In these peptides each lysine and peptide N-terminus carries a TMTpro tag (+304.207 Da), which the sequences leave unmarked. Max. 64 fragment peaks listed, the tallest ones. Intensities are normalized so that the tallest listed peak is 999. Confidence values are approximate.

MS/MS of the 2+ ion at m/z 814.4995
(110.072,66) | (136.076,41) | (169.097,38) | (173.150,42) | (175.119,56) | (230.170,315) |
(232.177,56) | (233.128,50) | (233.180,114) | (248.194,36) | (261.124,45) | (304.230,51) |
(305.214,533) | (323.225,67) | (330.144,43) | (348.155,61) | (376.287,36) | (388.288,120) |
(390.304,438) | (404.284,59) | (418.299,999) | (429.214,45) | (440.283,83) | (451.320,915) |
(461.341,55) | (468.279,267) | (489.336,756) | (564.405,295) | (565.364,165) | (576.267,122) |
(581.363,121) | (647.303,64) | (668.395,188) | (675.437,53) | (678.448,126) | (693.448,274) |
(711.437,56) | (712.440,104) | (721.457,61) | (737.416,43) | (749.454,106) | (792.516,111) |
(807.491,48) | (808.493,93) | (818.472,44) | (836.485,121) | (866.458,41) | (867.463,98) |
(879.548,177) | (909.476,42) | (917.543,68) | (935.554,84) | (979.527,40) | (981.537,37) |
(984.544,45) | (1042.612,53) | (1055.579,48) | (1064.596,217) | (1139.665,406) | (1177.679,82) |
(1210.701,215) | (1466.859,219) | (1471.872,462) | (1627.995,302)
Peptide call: IAPYSVEIK
Reliability: very strong, 99%
Mods: only the fixed ones
Formula: C64[13C]14H128N12[15N]4O20
Calculated mass: 1626.9842 Da
Explained intensity: 67%
Bonds covered: 8 of 8
Taxon: Homo sapiens
Marked peaks:
(110.072,66) = ? | (136.076,41) = Y immonium | (169.097,38) = internal AP | (173.150,42) = ? | (175.119,56) = ? | (230.170,315) = ? |
(232.177,56) = ? | (233.128,50) = internal PY-CO | (233.180,114) = ? | (248.194,36) = ? | (261.124,45) = internal PY | (304.230,51) = ? |
(305.214,533) = whole tag | (323.225,67) = ? | (330.144,43) = internal PYS-H2O | (348.155,61) = internal PYS | (376.287,36) = ? | (388.288,120) = ? |
(390.304,438) = a(1) | (404.284,59) = ? | (418.299,999) = b(1) | (429.214,45) = ? | (440.283,83) = ? | (451.320,915) = y(1) |
(461.341,55) = a(2) | (468.279,267) = ? | (489.336,756) = b(2) | (564.405,295) = y(2) | (565.364,165) = ? | (576.267,122) = internal PYSVE |
(581.363,121) = ? | (647.303,64) = ? | (668.395,188) = ? | (675.437,53) = y(3)-H2O | (678.448,126) = ? | (693.448,274) = y(3) |
(711.437,56) = ? | (712.440,104) = ? | (721.457,61) = a(4) | (737.416,43) = ? | (749.454,106) = b(4) | (792.516,111) = y(4) |
(807.491,48) = ? | (808.493,93) = a(5) | (818.472,44) = b(5)-H2O | (836.485,121) = b(5) | (866.458,41) = ? | (867.463,98) = ? |
(879.548,177) = y(5) | (909.476,42) = ? | (917.543,68) = b(6)-H2O | (935.554,84) = b(6) | (979.527,40) = ? | (981.537,37) = ? |
(984.544,45) = ? | (1042.612,53) = y(6) | (1055.579,48) = ? | (1064.596,217) = b(7) | (1139.665,406) = y(7) | (1177.679,82) = b(8) |
(1210.701,215) = y(8) | (1466.859,219) = ? | (1471.872,462) = ? | (1627.995,302) = precursor

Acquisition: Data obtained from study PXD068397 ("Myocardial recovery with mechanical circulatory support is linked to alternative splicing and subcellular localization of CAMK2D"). The sample was taken from Homo sapiens. For digestion, trypsin was used. For these measurements the instrument was Q Exactive HF-X. Fragments with a clear isotope pattern were recalculated as singly charged ions.